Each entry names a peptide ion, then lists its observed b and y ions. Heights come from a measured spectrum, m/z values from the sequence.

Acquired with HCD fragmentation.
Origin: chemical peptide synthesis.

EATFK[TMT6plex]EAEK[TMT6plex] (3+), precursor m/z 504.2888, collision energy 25
201.087|250 [b2]
253.163|30 [y2 2+]
288.681|50 [y3 2+]
302.135|130 [b3]
353.203|80 [y4 2+]
376.276|849 [y1]
403.734|200 [b5 2+]
468.255|260 [b6 2+]
503.774|160 [b7 2+]
531.832|999 [y5 2+]
568.295|50 [b8 2+]
576.355|969 [y3]
605.366|619 [y6 2+]
655.890|559 [y7 2+]
691.408|40 [y8 2+]
705.398|839 [y4]
806.461|60 [b5]

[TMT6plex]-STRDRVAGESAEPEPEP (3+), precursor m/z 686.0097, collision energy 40
116.071|860 [y1]
245.113|51 [y2]
342.166|228 [y3]
601.328|126 [b9 2+]
644.844|114 [b10 2+]
680.363|190 [b11 2+]
689.378|190 [b4]
744.884|999 [b12 2+]
793.410|164 [b13 2+]
857.932|683 [b14 2+]
970.979|126 [b16 2+]

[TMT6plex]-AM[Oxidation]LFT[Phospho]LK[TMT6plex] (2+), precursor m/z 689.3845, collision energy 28
301.207|190 [b1]
376.276|470 [y1]
448.243|110 [b2]
489.360|999 [y2]
561.327|130 [b3]
670.374|40 [y3]
708.395|170 [b4]
817.442|30 [y4]
930.526|30 [y5]
1002.493|20 [b6]
1077.562|20 [y6]

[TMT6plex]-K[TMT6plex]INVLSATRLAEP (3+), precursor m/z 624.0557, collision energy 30
116.071|400 [y1]
294.218|228 [b1 2+]
350.760|285 [b2 2+]
407.781|770 [b3 2+]
457.315|828 [b4 2+]
513.857|999 [b5 2+]
557.373|257 [b6 2+]
587.428|57 [b1]
592.892|257 [b7 2+]
643.416|86 [b8 2+]
686.383|57 [y6]
757.420|114 [y7]
813.527|114 [b11 2+]
814.555|57 [b3]
844.452|514 [y8]
878.048|314 [b12 2+]
957.536|285 [y9]
1056.605|114 [y10]
1170.648|114 [y11]
1283.732|29 [y12]

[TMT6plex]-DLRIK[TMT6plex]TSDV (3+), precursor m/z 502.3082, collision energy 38
118.086|40 [y1]
233.113|60 [y2]
307.695|50 [b3 2+]
320.145|20 [y3]
345.197|819 [b1]
421.193|10 [y4]
458.281|60 [b2]
524.322|20 [y7 2+]
580.864|999 [y8 2+]
614.382|20 [b3]
778.451|50 [y5]
891.535|30 [y6]

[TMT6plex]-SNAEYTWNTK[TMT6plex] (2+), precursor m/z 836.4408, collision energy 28
317.202|390 [b1]
376.276|609 [y1]
431.245|350 [b2]
477.323|500 [y2]
502.282|400 [b3]
591.366|579 [y3]
621.322|40 [y8 2+]
631.325|999 [b4]
777.446|480 [y4]
794.388|509 [b5]
878.493|549 [y5]
895.436|470 [b6]
1041.557|440 [y6]
1081.515|160 [b7]
1170.599|160 [y7]
1195.558|180 [b8]
1241.636|80 [y8]
1296.606|100 [b9]
1355.679|150 [y9]

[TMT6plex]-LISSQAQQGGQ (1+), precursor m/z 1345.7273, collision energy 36
147.076|20 [y1]
343.254|999 [b1]
456.338|599 [b2]
543.370|440 [b3]
630.402|300 [b4]
758.461|559 [b5]
829.498|320 [b6]
957.557|240 [b7]
1085.615|70 [b8]
1142.637|30 [b9]

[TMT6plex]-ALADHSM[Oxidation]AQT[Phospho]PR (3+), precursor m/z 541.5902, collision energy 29
175.119|40 [y1]
272.172|999 [y2]
369.211|140 [b5 2+]
412.727|140 [b6 2+]
414.291|10 [b2]
443.678|20 [y7 2+]
486.245|110 [b7 2+]
512.208|30 [y8 2+]
521.763|90 [b8 2+]
585.792|50 [b9 2+]
600.355|190 [b4]
652.281|40 [y5]
676.299|10 [b10 2+]
737.414|50 [b5]
799.317|30 [y6]
824.446|10 [b6]
886.349|40 [y7]

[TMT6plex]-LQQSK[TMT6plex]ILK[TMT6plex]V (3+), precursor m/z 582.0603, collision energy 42
294.718|130 [y3 2+]
343.254|999 [b1]
351.260|200 [y4 2+]
471.313|599 [b2]
475.344|849 [y2]
522.334|739 [b5 2+]
529.889|100 [y5 2+]
573.405|300 [y6 2+]
578.876|539 [b6 2+]
588.428|759 [y3]
599.371|290 [b3]
635.418|519 [b7 2+]
637.434|320 [y7 2+]
686.403|240 [b4]
701.463|699 [y8 2+]
1145.802|70 [y6]

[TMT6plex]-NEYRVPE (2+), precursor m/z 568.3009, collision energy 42
148.060|20 [y1]
245.113|999 [y2]
344.213|240 [b1]
396.714|929 [b4 2+]
446.248|60 [b5 2+]
473.256|669 [b2]
494.774|40 [b6 2+]
500.283|50 [y4]
636.319|290 [b3]
663.346|360 [y5]
792.389|80 [y6]

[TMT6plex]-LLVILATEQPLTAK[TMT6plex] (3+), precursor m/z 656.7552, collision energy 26
331.226|10 [y4 2+]
376.276|160 [y1]
379.752|529 [y5 2+]
443.782|60 [y6 2+]
447.313|240 [y2]
548.361|340 [y3]
555.407|70 [b3]
661.445|100 [y4]
668.491|240 [b4]
758.497|999 [y5]
781.575|230 [b5]
852.612|290 [b6]
886.556|100 [y6]
953.660|130 [b7]
1015.599|30 [y7]
1082.702|100 [b8]
1116.646|20 [y8]
1210.761|270 [b9]

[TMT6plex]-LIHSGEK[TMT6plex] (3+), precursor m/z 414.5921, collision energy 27
253.163|20 [y2 2+]
297.202|799 [b3 2+]
325.190|90 [y4 2+]
340.718|340 [b4 2+]
343.254|150 [b1]
369.229|110 [b5 2+]
376.276|420 [y1]
393.719|110 [y5 2+]
433.750|150 [b6 2+]
456.338|999 [b2]
505.318|250 [y2]
562.340|539 [y3]
593.397|200 [b3]
649.372|679 [y4]